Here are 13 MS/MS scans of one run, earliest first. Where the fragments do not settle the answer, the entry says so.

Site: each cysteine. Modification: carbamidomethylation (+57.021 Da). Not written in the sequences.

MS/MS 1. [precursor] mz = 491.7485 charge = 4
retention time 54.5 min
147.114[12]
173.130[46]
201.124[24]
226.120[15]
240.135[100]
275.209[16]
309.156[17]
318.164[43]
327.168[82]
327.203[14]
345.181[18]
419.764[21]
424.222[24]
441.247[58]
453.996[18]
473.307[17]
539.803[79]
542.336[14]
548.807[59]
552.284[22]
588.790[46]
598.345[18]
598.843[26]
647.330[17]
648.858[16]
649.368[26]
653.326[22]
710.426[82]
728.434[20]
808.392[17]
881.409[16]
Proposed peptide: EKSPQTVEEKPAS(+79.97)PTKK (prob. 98%)
Fragment assignments:
| m/z | ion |
|---|---|
| 147.114 | y1 |
| 275.209 | y2 |
| 473.307 | y4 |
| 808.392 | y7 |
| 647.330 | y11++ |
| 345.181 | b3 |
| 542.336 | y5-H3PO4 |
| 710.426 | y7-H3PO4 |
| 419.764 | y8-H3PO4++ |
| 548.807 | y10-H3PO4++ |
| 588.790 | y10-H2O++ |
| 598.345 | y11-H3PO4++ |
| 648.858 | y12-H3PO4++ |
| 240.135 | b2-H2O |
| 327.168 | b3-H2O |
| 424.222 | b4-H2O |
| 552.284 | b5-H2O |
| 653.326 | b6-H2O |
| 173.130 | int(TV-CO) |
| 201.124 | int(TV) |
| 226.120 | int(PQ) |
| 327.203 | int(PTK) |
| 441.247 | int(KSPQ) |
| 598.843 | y11-H3PO4++ isotope |

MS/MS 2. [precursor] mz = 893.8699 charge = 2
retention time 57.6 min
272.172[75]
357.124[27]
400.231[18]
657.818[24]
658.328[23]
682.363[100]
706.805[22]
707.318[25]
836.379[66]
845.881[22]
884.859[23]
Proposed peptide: QMDPSGGQHS(+79.97)PNAQPR (prob. 85%)
Fragment assignments:
| m/z | ion |
|---|---|
| 272.172 | y2 |
| 400.231 | y3 |
| 682.363 | y6 |
| 706.805 | y13++ |
| 657.818 | y13-H3PO4++ |
| 357.124 | b3-H2O |
| 884.859 | parent-H2O++ |

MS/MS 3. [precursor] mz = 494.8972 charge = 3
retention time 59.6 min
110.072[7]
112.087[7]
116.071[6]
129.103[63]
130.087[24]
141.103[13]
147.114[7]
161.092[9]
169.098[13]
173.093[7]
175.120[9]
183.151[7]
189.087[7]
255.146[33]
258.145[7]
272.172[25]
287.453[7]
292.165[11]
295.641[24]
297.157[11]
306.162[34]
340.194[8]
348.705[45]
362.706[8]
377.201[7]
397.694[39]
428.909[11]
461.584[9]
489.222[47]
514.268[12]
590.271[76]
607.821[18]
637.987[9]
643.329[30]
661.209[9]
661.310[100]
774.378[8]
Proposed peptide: TSKQS(+79.97)PLATGCPR (prob. 65%); else TS(+79.97)KQSPLATGCPR (prob. 20%); else T(+79.97)SKQSPLATGCPR (prob. 10%)
Fragment assignments, assuming the first:
| m/z | ion |
|---|---|
| 175.120 | y1 |
| 272.172 | y2 |
| 489.222 | y4 |
| 590.271 | y5 |
| 295.641 | y5++ |
| 661.310 | y6 |
| 189.087 | b2 |
| 255.146 | y2-NH3 |
| 514.268 | b5-H3PO4 |
| 306.162 | b6-H3PO4++ |
| 362.706 | b7-H3PO4++ |
| 161.092 | a2 |
| 173.093 | int(AT) |
| 112.087 | imm R-NH3 |

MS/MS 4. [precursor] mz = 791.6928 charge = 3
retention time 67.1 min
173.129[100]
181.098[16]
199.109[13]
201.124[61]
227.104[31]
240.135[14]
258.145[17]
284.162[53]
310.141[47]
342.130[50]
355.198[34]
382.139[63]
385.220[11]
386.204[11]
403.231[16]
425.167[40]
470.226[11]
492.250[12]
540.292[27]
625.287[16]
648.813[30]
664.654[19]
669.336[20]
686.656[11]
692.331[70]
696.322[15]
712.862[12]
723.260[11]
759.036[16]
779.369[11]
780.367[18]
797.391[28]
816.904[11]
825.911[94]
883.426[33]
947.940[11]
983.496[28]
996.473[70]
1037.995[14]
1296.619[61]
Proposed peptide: SLT(+79.97)PEDPEKPTDSVQEHQQK (prob. 99%)
Fragment assignments:
| m/z | ion |
|---|---|
| 403.231 | y3 |
| 540.292 | y4 |
| 669.336 | y5 |
| 797.391 | y6 |
| 983.496 | y8 |
| 492.250 | y8++ |
| 1296.619 | y11 |
| 648.813 | y11++ |
| 712.862 | y12++ |
| 825.911 | y14++ |
| 883.426 | y15++ |
| 947.940 | y16++ |
| 996.473 | y17++ |
| 664.654 | y17+++ |
| 201.124 | b2 |
| 382.139 | b3 |
| 723.260 | b6 |
| 258.145 | y2-NH3 |
| 385.220 | y3-H2O |
| 386.204 | y3-NH3 |
| 780.367 | y6-NH3 |
| 816.904 | y14-H2O++ |
| 1037.995 | y18-H3PO4++ |
| 284.162 | b3-H3PO4 |
| 625.287 | b6-H3PO4 |
| 173.129 | a2 |
| 759.036 | parent-H3PO4+++ |
| 181.098 | int(PT-H2O) |
| 199.109 | int(PT) |
| 227.104 | int(PE) |
| 342.130 | int(PED) |
| 355.198 | int(PEK) |
| 470.226 | int(DPEK) |
| 696.322 | int(PEDPEK) |

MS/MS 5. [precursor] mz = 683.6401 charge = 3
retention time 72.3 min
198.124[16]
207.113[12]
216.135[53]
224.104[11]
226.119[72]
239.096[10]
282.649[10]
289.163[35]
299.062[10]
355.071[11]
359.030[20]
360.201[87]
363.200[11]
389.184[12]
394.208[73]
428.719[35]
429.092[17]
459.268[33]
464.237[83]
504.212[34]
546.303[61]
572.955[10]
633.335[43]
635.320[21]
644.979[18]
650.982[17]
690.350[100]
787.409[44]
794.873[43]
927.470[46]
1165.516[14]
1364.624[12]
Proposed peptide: FSKPQYDSAAS(+79.97)PGSSVAGGR (prob. 98%)
Fragment assignments:
| m/z | ion |
|---|---|
| 289.163 | y3 |
| 360.201 | y4 |
| 459.268 | y5 |
| 546.303 | y6 |
| 633.335 | y7 |
| 690.350 | y8 |
| 787.409 | y9 |
| 394.208 | y9++ |
| 363.200 | b3 |
| 428.719 | y10-H3PO4++ |
| 927.470 | y11-H3PO4 |
| 464.237 | y11-H3PO4++ |
| 794.873 | y17-H3PO4++ |
| 207.113 | a2 |
| 650.982 | parent-H3PO4+++ |
| 198.124 | int(PQ-CO) |
| 216.135 | int(SK) |
| 226.119 | int(PQ) |
| 389.184 | int(PQY) |
| 504.212 | int(PQYD) |

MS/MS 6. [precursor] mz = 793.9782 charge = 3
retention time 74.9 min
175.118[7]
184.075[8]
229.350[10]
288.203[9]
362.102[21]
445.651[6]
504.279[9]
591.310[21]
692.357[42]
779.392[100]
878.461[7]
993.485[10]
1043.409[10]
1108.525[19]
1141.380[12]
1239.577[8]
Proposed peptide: GDTENRS(+79.97)DGEMDDVSTSSEIR (prob. 60%); else GDT(+79.97)ENRSDGEMDDVSTSSEIR (prob. 40%)
Fragment assignments, assuming the first:
| m/z | ion |
|---|---|
| 175.118 | y1 |
| 288.203 | y2 |
| 504.279 | y4 |
| 591.310 | y5 |
| 692.357 | y6 |
| 779.392 | y7 |
| 878.461 | y8 |
| 993.485 | y9 |
| 1141.380 | b10 |
| 1043.409 | b10-H3PO4 |
| 362.102 | int(MDD) |

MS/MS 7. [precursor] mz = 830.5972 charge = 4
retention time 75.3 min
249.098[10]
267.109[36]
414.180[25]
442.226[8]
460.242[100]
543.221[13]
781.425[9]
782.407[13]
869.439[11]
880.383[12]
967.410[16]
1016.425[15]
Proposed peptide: EHFEPEDDHSHVVESQEYSASGS(+79.97)PVPSEK (prob. 90%)
Fragment assignments:
| m/z | ion |
|---|---|
| 460.242 | y4 |
| 880.383 | y8 |
| 967.410 | y9 |
| 267.109 | b2 |
| 414.180 | b3 |
| 543.221 | b4 |
| 1016.425 | b17++ |
| 442.226 | y4-H2O |
| 782.407 | y8-H3PO4 |
| 869.439 | y9-H3PO4 |
| 249.098 | b2-H2O |

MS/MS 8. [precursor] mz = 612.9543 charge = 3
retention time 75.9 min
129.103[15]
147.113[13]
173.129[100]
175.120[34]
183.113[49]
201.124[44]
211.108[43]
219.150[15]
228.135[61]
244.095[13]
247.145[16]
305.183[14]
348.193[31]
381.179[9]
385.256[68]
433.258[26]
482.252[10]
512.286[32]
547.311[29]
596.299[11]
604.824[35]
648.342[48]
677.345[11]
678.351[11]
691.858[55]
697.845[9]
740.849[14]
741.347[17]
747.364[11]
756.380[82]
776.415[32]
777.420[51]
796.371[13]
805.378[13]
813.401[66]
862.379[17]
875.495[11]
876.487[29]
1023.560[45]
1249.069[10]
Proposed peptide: LNESSDIDRSPAS(+79.97)PLR (prob. 75%); else LNESSDIDRS(+79.97)PASPLR (prob. 25%)
Fragment assignments, assuming the first:
| m/z | ion |
|---|---|
| 175.120 | y1 |
| 385.256 | y3 |
| 596.299 | y10++ |
| 740.849 | y13++ |
| 805.378 | y14++ |
| 862.379 | y15++ |
| 228.135 | b2 |
| 433.258 | y8-H3PO4++ |
| 547.311 | y10-H3PO4++ |
| 604.824 | y11-H3PO4++ |
| 648.342 | y12-H3PO4++ |
| 691.858 | y13-H3PO4++ |
| 756.380 | y14-H3PO4++ |
| 796.371 | y14-H2O++ |
| 813.401 | y15-H3PO4++ |
| 211.108 | b2-NH3 |
| 741.347 | b7-H2O |
| 244.095 | int(NE) |
Likely interfering peptide: SIFVVDKEASK, 2+, precursor 611.84. Ions: y1 147.113, b2 201.124, y3 305.183, b3 348.193, y6 677.345, y7 776.415

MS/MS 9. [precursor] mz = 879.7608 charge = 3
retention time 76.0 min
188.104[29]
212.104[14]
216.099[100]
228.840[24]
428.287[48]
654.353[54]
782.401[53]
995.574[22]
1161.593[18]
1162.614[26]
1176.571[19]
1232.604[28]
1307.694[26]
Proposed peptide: NTAGTERPPAS(+79.97)PAPNTSTIEHPLAK (prob. 50%); else NTAGT(+79.97)ERPPASPAPNTSTIEHPLAK (prob. 10%)
Fragment assignments, assuming the first:
| m/z | ion |
|---|---|
| 428.287 | y4 |
| 1307.694 | y12 |
| 654.353 | y12++ |
| 216.099 | b2 |
| 1162.614 | y23-H3PO4++ |
| 1232.604 | b13-H3PO4 |
| 1161.593 | b23-H3PO4++ |
| 188.104 | a2 |
| 212.104 | int(PN) |

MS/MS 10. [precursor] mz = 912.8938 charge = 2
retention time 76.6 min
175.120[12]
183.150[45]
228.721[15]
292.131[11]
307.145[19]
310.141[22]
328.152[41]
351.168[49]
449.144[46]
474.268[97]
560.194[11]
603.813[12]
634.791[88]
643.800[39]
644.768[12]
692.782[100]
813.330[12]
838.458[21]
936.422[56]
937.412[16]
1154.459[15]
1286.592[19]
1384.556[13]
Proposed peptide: (+42.01)-STPIPPSS(+79.97)PPST(+79.97)PTTR (prob. 55%); else (+42.01)-STPIPPSS(+79.97)PPS(+79.97)TPTTR (prob. 20%); else (+42.01)-STPIPPS(+79.97)SPPST(+79.97)PTTR (prob. 10%)
Fragment assignments, assuming the first:
| m/z | ion |
|---|---|
| 175.120 | y1 |
| 474.268 | y4 |
| 936.422 | y8 |
| 1384.556 | y12 |
| 692.782 | y12++ |
| 328.152 | b3 |
| 1286.592 | y12-H3PO4 |
| 643.800 | y12-H3PO4++ |
| 310.141 | b3-H2O |
| 449.144 | int(PPSS(+79.97)) |

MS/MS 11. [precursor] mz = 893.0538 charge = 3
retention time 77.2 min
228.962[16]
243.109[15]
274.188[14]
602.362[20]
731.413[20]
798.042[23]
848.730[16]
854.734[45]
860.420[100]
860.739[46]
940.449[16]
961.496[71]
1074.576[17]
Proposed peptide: STSQNS(+79.97)NTDKTDDELTEEEKAVR (prob. 15%); else STS(+79.97)QNSNTDKTDDELTEEEKAVR (prob. 10%); else S(+79.97)TSQNSNTDKTDDELTEEEKAVR (prob. 10%); else ST(+79.97)SQNSNTDKTDDELTEEEKAVR (prob. 10%)
Fragment assignments, assuming the first:
| m/z | ion |
|---|---|
| 274.188 | y2 |
| 602.362 | y5 |
| 961.496 | y8 |
| 1074.576 | y9 |

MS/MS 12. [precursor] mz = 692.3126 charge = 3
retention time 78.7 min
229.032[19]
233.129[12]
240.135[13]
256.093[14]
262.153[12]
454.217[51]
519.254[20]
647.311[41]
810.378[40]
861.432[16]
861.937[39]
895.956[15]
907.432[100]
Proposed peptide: DAS(+79.97)PIRPSYTPYQQESR (prob. 90%)
Fragment assignments:
| m/z | ion |
|---|---|
| 262.153 | y2 |
| 519.254 | y4 |
| 647.311 | y5 |
| 810.378 | y6 |
| 907.432 | y7 |
| 454.217 | y7++ |
| 861.432 | y14++ |
| 895.956 | y15-H3PO4++ |
| 256.093 | b3-H3PO4 |

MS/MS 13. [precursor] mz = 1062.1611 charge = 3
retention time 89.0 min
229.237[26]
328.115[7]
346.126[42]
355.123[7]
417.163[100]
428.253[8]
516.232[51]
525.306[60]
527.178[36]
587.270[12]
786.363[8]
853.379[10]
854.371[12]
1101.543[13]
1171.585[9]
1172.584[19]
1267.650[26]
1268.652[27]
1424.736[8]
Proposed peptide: (+42.01)-SSEAVAQATAATTS(+79.97)PEHGVPTSSATPTPPPSK (prob. 55%); else (+42.01)-SSEAVAQATAATTSPEHGVPTSSAT(+79.97)PTPPPSK (prob. 10%); else (+42.01)-SSEAVAQATAATT(+79.97)SPEHGVPTSSATPTPPPSK (prob. 10%); else (+42.01)-SSEAVAQATAAT(+79.97)TSPEHGVPTSSATPTPPPSK (prob. 5%)
Fragment assignments, assuming the first:
| m/z | ion |
|---|---|
| 428.253 | y4 |
| 525.306 | y5 |
| 1267.650 | y13 |
| 346.126 | b3 |
| 417.163 | b4 |
| 516.232 | b5 |
| 587.270 | b6 |
| 786.363 | b8 |
| 328.115 | b3-H2O |
| 1268.652 | y13 isotope |

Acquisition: The biological material was derived from Caenorhabditis elegans. Sample details: material: whole animals, neuronal proteins labelled by TurboID; genotype: pan-neuronal pkc-1(A160E) gain of function; pan-neuronal TurboID; time: young adult; extract: streptavidin-enriched proteins, phosphopeptides. Proteolysis was carried out with trypsin. Tandem mass spectra were obtained on Q Exactive HF by means of HCD fragmentation.